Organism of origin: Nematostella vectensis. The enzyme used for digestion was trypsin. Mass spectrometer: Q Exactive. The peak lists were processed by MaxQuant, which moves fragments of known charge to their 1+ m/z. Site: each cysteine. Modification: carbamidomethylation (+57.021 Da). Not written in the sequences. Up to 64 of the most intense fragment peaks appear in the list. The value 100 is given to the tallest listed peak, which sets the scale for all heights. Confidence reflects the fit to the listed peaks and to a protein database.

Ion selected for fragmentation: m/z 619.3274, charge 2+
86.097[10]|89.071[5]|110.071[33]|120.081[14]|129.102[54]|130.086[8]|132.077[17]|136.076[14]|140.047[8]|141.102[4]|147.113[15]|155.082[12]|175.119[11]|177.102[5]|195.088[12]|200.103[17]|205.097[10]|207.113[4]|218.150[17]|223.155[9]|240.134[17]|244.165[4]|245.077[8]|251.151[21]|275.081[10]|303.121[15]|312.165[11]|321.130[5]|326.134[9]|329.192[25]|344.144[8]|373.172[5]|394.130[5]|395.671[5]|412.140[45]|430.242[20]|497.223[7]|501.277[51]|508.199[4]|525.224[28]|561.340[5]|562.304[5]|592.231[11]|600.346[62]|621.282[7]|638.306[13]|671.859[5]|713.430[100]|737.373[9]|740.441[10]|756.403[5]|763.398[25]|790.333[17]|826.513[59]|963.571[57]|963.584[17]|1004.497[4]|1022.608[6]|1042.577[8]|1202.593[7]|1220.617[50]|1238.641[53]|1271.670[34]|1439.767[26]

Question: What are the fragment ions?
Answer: L/I immonium (86.097) | H immonium (110.071) | int(PG) (155.082) | y1 (175.119) | int(HL-CO) (223.155) | int(HL) (251.151) | b2 (275.081) | y3-NH3 (312.165) | y3 (329.192) | b3-H2O (394.130) | b3 (412.140) | y4 (430.242) | y5 (501.277) | b4-NH3 (508.199) | b4 (525.224) | y10++ (562.304) | y6 (600.346) | b5-NH3 (621.282) | b5 (638.306) | y7 (713.430) | b6 (737.373) | y8 (826.513) | y9 (963.571)

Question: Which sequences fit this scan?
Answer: NCHLLVATPGR
How sure: almost certain

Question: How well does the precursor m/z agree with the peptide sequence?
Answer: m/z calculated: 619.3271. Resulting error: +0.4 ppm.

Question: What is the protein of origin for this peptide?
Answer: RNA helicase (NEMVEDRAFT_v1g235676, A7SM49), residues 324 to 334; it is shared, with other genes numbering 1.